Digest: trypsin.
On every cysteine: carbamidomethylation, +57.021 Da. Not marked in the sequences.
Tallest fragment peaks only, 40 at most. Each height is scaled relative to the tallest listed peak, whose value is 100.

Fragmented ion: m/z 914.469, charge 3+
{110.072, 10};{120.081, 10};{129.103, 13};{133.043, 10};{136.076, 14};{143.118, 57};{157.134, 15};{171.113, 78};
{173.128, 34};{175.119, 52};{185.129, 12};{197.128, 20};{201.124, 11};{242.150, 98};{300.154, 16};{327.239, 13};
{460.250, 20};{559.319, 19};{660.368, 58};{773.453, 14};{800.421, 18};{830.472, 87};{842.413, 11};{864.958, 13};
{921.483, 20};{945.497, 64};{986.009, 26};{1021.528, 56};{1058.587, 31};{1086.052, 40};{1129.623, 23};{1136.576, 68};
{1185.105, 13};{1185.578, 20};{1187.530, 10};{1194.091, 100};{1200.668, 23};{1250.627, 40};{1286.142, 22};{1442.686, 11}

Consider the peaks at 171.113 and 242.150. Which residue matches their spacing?
It works out to 71.037, which fits alanine (A) (residue mass 71.037).

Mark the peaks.
y1 +R 175.119; y4 +AVD 460.250; y5 +V 559.319; y6 +T 660.368; y7 +I 773.453; y8 +G 830.472; y9 +D 945.497; y10 +L 1058.587; y11 +A 1129.623; y12 +A 1200.668; y15++ +RQD 800.421; y16++ +E 864.958; y17++ +L 921.483; y18++ +E 986.009; y19++ +A 1021.528; y20++ +E 1086.052; y21++ +T 1136.576; y22++ +D 1194.091; y23++ +L 1250.627; y24++ +A 1286.142; b2 +GL 171.113; b3 +A 242.150; b16++ 842.413; y22-NH3++ 1185.578; a2 143.118; int LA-CO 157.134; int TV-CO 173.128; int LA 185.129; int TV 201.124; int ALD 300.154

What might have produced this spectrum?
1. GLALDTEAELERQDAALDGITVAVDR	0.99

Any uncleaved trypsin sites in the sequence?
Total missed: 1 (after R12).